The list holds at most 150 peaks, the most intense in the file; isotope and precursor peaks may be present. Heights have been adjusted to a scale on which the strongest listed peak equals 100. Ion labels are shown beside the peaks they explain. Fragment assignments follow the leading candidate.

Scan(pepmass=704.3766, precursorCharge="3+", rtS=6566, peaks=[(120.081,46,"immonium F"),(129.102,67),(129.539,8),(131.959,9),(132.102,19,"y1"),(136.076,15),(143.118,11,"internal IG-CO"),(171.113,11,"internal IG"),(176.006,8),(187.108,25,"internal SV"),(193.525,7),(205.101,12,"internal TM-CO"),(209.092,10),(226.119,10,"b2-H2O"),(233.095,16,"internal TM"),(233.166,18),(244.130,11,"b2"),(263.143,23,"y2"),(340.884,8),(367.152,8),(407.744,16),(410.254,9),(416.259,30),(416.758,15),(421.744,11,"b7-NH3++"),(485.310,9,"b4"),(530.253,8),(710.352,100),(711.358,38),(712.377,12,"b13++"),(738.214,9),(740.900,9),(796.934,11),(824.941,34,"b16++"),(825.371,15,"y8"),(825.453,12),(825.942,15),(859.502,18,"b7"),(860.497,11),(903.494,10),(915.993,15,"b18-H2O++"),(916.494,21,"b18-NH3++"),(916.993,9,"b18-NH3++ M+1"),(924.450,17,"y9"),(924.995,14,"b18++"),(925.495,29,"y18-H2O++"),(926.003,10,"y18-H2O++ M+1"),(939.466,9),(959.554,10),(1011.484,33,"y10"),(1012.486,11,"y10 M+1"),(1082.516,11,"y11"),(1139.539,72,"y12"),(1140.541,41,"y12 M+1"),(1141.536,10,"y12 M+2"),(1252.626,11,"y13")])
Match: DKKLNLFIGASVDPAGVTMI + a sodium ion in place of a proton (+21.982 Da) (site open), 0.90
Neutral mass: 2110.108 Da

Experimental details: The digestion used Asp-N. Measured on Orbitrap Exploris 480 (HCD).